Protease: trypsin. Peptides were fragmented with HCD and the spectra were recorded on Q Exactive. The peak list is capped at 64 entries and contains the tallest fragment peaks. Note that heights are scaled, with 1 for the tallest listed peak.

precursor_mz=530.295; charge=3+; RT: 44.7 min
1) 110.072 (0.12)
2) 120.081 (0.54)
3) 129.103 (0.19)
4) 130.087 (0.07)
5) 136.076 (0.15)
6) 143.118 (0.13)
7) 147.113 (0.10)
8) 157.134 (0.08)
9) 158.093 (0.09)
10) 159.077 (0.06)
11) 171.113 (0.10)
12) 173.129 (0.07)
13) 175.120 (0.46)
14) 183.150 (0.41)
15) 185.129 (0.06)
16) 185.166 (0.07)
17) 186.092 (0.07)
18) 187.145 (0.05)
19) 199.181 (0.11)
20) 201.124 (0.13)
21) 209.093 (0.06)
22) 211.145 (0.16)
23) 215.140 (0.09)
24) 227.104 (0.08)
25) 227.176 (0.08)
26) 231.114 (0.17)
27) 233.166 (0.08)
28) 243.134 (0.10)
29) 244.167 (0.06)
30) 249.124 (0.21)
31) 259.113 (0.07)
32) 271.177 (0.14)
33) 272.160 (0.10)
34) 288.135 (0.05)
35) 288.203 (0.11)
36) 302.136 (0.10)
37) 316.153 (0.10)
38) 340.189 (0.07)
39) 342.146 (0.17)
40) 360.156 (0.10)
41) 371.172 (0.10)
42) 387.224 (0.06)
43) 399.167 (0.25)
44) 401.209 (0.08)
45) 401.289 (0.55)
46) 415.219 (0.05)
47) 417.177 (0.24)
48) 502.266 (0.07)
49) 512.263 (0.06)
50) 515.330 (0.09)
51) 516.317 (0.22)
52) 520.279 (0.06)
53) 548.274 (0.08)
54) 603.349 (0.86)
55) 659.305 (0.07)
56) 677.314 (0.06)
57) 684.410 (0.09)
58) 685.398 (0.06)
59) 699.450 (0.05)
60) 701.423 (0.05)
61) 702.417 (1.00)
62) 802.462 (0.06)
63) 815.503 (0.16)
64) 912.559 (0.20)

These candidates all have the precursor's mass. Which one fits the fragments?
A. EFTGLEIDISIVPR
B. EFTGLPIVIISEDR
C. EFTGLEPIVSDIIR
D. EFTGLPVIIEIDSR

It is C, EFTGLEPIVSDIIR.

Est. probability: 99%
Explained peaks:
imm F	120.081
int GL-CO	143.118
y1-NH3	158.093
int TG	159.077
int GL	171.113
y1	175.120
int PI-CO	183.150
int II-CO	199.181
int EP-H2O	209.093
int PI	211.145
int LE-CO	215.140
int EP	227.104
int II	227.176
int LE	243.134
a2	249.124
y2-NH3	271.177
int TGL	272.160
y2	288.203
int VSD	302.136
int SDI	316.153
int LEP	340.189
b3-H2O	360.156
y3	401.289
int IVSD	415.219
b4-H2O	417.177
y4	516.317
a5	520.279
b5	548.274
y5	603.349
b6-H2O	659.305
b6	677.314
y6-H2O	684.410
y6-NH3	685.398
y6	702.417
y7	815.503
y8	912.559